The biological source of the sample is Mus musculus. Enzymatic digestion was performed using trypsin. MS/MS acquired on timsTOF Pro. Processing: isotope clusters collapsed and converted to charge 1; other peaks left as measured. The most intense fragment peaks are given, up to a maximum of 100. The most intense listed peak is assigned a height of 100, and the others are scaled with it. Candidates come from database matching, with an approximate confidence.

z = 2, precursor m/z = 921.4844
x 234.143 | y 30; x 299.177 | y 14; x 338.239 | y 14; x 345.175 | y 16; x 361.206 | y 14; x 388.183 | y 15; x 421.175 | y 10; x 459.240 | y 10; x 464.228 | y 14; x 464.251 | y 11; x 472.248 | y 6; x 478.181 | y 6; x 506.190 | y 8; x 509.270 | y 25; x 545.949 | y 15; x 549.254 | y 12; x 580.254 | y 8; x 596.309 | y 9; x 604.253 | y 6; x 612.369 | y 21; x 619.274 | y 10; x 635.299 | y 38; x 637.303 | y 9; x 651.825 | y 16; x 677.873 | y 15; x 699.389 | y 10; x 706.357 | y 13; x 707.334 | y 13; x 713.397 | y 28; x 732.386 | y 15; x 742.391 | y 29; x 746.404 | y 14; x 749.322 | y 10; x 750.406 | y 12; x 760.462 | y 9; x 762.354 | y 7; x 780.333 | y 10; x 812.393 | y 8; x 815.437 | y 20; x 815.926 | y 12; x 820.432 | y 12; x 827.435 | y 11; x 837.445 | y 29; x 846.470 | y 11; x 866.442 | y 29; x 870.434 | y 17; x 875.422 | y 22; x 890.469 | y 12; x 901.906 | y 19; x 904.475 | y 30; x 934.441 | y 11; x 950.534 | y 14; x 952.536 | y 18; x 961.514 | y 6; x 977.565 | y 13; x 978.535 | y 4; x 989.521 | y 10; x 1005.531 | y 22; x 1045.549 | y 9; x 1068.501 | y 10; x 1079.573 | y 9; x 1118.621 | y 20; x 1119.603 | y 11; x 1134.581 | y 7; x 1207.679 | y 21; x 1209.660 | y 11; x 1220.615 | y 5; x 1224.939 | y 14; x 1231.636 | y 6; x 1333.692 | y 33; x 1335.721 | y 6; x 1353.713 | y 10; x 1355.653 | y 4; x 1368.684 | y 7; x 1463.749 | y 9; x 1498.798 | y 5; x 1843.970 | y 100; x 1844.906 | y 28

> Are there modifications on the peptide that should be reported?
No, nothing to report.

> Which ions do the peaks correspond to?
y2 +SK = 234.14, y4 +FQ = 509.27, y5 +S = 596.31, y7 +LQ = 837.45, y8 +L = 950.53, y9 +E = 1079.57, y10 +K = 1207.68, y12 +QY = 1498.80, b4 = 472.25, b5 +Y = 635.30, b8 +KEL = 1005.53, b9 +L = 1118.62, b11 +QS = 1333.69, y3-17 = 345.18, y6-18 = 706.36, y6-17 = 707.33, y7-17 = 820.43, y11-17 = 1353.71, b7-17 = 875.42, b12-17 = 1463.75, b12-17^2 = 732.39, internal-EQY = 421.18

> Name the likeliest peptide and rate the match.
#1 LTEQYKELLQSFQSK | 0.99

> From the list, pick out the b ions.
b4, b5, b8, b9 and b11.

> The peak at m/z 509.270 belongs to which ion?
The peak at m/z 509.270 is y4: the last 4 residues (FQSK), charge 1+.

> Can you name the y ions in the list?
y2, y4, y5, y7, y8, y9, y10 and y12.